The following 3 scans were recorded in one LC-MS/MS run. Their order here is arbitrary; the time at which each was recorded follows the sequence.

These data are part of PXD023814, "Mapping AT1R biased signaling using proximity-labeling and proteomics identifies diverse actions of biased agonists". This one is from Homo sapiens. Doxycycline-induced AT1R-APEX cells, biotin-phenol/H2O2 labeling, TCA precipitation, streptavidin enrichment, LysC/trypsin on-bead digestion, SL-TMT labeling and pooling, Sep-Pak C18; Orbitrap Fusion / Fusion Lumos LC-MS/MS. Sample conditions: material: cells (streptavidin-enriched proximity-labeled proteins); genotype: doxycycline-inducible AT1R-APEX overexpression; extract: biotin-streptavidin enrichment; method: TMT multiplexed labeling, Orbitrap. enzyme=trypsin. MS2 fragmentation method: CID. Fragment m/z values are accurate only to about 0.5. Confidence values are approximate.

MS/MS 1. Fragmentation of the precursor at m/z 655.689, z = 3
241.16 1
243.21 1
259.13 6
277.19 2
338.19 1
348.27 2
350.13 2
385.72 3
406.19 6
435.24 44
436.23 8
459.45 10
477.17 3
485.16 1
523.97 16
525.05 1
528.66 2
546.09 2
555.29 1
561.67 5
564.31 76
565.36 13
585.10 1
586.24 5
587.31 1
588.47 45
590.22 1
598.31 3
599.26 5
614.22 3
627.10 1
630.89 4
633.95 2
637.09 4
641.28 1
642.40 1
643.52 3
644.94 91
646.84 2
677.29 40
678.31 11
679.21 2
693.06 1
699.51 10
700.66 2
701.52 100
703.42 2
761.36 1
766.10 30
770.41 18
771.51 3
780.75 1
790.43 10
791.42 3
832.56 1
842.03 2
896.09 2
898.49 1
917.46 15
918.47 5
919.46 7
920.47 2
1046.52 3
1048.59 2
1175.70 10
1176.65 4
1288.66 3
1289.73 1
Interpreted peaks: 701.52 b10^2, 644.94 b9^2, 564.31 y4, 588.47 b8^2, 435.24 y3, 677.29 y5, 766.10 b11^2, 770.41 b5, 523.97 b7^2, 917.46 b6, 565.36 y4 iso1, 678.31 y5 iso1, 1175.70 b8, 699.51 b4, 790.43 y6, 459.45 b6^2, 436.23 y3 iso1, 919.46 y7, 918.47 b6 iso1, 586.24 b3, 1176.65 b8 iso1, 598.31 y9^2, 791.42 y6 iso1, 385.72 b5^2, 771.51 b5 iso1, 1288.66 b9, 1046.52 b7, 896.09 b13^2, 700.66 b4 iso1, 920.47 y7 iso1, 1289.73 b9 iso1, 587.31 b3 iso1
What it could be: {"[TMT6plex]-ENIIAFEEIIEPYR": "almost certain"}
tR = 80.1 min

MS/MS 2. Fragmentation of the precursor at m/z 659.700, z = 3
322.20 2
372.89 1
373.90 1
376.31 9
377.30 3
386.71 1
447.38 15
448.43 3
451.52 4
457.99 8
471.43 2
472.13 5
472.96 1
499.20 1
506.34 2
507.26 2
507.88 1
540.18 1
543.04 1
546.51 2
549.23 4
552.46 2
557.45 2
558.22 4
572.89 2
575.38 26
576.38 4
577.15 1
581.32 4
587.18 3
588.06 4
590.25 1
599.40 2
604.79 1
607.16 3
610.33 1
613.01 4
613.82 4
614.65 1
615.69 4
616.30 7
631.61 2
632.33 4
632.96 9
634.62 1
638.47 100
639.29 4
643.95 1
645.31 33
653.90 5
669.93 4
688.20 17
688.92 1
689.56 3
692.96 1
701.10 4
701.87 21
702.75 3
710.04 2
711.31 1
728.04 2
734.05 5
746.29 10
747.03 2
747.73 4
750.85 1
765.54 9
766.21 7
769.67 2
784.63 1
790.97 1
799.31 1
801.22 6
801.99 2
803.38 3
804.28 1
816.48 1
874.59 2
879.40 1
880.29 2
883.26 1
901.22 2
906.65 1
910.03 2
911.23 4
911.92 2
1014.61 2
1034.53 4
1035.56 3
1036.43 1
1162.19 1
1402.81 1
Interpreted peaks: 645.31 b8^2, 575.38 y3, 701.87 b9^2, 688.20 y4, 447.38 y2, 376.31 y1, 766.21 b10^2, 653.90 p-H2O^3, 576.38 y3 iso1, 581.32 b7^2, 448.43 y2 iso1, 377.30 y1 iso1
What it could be: {"[TMT6plex]-RQEEELM[Oxidation]QLQAK[TMT6plex]": "almost certain"}
tR = 15.7 min

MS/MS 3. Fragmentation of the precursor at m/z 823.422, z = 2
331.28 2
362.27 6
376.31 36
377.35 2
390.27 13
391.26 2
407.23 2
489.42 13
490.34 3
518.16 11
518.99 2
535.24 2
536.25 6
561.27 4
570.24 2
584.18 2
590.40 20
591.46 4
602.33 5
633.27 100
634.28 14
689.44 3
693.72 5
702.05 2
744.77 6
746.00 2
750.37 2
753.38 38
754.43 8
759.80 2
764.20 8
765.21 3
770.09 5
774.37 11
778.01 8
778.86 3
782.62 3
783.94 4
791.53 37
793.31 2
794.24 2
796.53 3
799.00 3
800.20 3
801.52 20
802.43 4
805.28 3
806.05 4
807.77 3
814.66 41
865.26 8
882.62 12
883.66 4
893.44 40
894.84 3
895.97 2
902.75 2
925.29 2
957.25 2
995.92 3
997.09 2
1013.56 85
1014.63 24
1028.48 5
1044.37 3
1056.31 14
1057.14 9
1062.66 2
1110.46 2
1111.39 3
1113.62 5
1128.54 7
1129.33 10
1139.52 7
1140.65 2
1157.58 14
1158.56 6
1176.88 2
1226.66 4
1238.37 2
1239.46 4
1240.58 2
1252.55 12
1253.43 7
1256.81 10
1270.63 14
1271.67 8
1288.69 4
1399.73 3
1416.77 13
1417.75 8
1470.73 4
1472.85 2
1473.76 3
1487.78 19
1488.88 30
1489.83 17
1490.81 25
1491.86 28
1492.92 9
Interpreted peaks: 633.27 b3, 1013.56 y6, 814.66 p-H2O^2, 893.44 b5, 753.38 y4, 376.31 y1, 1014.63 y6 iso1, 590.40 y3, 1157.58 b7, 634.28 b3 iso1, 1270.63 b8, 489.42 y2, 390.27 b1, 1252.55 b8-H2O, 882.62 y5, 518.16 b2, 1256.81 y8, 1271.67 b8 iso1, 754.43 y4 iso1, 1253.43 b8-H2O iso1, 1139.52 b7-H2O, 1128.54 y7, 362.27 a1, 1158.56 b7 iso1, 1028.48 a6, 883.66 y5 iso1, 591.46 y3 iso1, 518.99 b2 iso1, 391.26 b1 iso1, 1140.65 b7-H2O iso1
What it could be: {"[TMT6plex]-C[Carbamidomethyl]QDMEYTIK[TMT6plex]": "almost certain"}
tR = 20.5 min